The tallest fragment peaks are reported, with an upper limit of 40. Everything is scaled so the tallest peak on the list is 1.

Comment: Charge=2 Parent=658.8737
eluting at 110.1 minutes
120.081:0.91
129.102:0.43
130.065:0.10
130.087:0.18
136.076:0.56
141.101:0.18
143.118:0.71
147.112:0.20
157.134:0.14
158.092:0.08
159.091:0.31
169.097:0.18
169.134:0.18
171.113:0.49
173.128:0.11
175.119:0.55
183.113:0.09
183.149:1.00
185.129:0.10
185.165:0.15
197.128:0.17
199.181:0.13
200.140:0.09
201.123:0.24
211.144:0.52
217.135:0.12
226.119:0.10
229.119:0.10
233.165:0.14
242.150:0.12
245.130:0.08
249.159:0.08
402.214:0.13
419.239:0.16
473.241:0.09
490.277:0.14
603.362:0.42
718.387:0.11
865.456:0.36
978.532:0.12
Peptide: GLAPLFDLAPFR
How sure: secure, 99%
Modified residues: none
Formula: C64H97N15O15
Calculated monoisotopic mass: 1315.7289 Da
Matched intensity: 70%
Fragment assignments:
120.081:0.91 imm F
129.102:0.43 ?
130.065:0.10 ?
130.087:0.18 ?
136.076:0.56 ?
141.101:0.18 int(AP-CO)
143.118:0.71 a2
147.112:0.20 ?
157.134:0.14 int(LA-CO)
158.092:0.08 y1-NH3
159.091:0.31 ?
169.097:0.18 int(AP)
169.134:0.18 ?
171.113:0.49 b2
173.128:0.11 ?
175.119:0.55 y1
183.113:0.09 ?
183.149:1.00 int(PL-CO)
185.129:0.10 int(LA)
185.165:0.15 ?
197.128:0.17 ?
199.181:0.13 ?
200.140:0.09 ?
201.123:0.24 int(DL-CO)
211.144:0.52 int(PL)
217.135:0.12 int(PF-CO)
226.119:0.10 ?
229.119:0.10 int(DL)
233.165:0.14 ?
242.150:0.12 b3
245.130:0.08 int(PF)
249.159:0.08 ?
402.214:0.13 y3-NH3
419.239:0.16 y3
473.241:0.09 int(PLFD)
490.277:0.14 y4
603.362:0.42 y5
718.387:0.11 y6
865.456:0.36 y7
978.532:0.12 y8

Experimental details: The sample: organism: wastewater treatment plant microbial community; extract: total protein, tryptic peptides. Protease for the digest: trypsin. Recorded with HCD fragmentation (instrument: Q Exactive Plus).